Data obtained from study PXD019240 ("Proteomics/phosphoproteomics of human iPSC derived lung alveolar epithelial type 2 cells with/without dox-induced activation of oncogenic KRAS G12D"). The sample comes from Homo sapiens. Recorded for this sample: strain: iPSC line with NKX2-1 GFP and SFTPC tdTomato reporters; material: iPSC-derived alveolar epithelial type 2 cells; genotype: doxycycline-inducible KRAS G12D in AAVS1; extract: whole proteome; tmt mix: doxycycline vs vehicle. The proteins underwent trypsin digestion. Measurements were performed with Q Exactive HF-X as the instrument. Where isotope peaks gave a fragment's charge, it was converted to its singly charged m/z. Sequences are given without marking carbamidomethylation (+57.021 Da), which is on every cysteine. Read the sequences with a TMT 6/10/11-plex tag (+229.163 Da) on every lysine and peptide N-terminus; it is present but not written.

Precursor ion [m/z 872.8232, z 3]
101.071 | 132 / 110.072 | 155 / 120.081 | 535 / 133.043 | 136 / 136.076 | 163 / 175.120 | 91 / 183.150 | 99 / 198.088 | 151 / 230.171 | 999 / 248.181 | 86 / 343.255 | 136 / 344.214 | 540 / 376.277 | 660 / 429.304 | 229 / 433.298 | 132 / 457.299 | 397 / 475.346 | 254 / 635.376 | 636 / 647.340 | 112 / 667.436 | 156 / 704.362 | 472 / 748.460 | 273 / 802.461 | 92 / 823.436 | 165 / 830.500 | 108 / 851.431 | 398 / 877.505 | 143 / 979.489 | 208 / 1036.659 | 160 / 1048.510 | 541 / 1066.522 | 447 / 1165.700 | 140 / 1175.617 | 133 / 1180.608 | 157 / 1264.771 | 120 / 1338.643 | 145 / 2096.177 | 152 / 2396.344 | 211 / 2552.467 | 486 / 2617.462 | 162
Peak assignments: immonium Y at 136.076; cleaved tag at 230.171; b1 at 344.214; y1 at 376.277; a2 at 429.304; y2 at 433.298; b2 at 457.299; b4 at 667.436; b5 at 830.500; y5-CH4SO at 1036.659; y6-CH4SO at 1165.700; b8 at 1175.617; y7-CH4SO at 1264.771; y14-CH4SO at 2096.177
Matches:
#1 NLPIYSEEIVEM[Oxidation]YKGK, probability 90%
Chemical formula: C111[13C]12H197N22[15N]3O34S; Bonds covered: 7 of 15; Protein: Myosin-9 (MYH9, P35579); Residues: 126-141; Organism: Homo sapiens; Measured neutral mass: 2615.448 Da